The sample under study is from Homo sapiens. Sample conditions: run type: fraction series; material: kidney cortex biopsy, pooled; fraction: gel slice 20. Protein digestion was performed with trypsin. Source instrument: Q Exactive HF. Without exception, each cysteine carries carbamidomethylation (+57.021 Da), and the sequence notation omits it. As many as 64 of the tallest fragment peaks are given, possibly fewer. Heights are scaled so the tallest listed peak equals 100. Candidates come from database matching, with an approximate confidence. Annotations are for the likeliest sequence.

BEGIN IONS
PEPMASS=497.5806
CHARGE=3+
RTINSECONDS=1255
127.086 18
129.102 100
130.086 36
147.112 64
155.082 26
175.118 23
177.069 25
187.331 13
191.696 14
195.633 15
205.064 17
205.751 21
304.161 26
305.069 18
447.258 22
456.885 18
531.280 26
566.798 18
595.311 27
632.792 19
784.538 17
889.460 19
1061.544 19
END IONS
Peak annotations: y1 +K 147.112, y4 +SNV 447.258, y9 889.460, y11 +TA 1061.544, y11(2+) 531.280, y12(2+) +A 566.798, y13(2+) +G 595.311, b2 +M[+15.9949]G 205.064, y1-18 129.102, y1-17 130.086, a2 177.069, GP-28 internal 127.086, GP internal 155.082
Potential peptides:
1) M[+15.9949]GPGATAGGAEKSNVK: 0.90
PTMs: oxidation on M1
Elemental formula: C60H103N19O23S
Intensity explained: 69%
Bond coverage: 7 of 15
Organism: Homo sapiens
Neutral mass: 1489.720 Da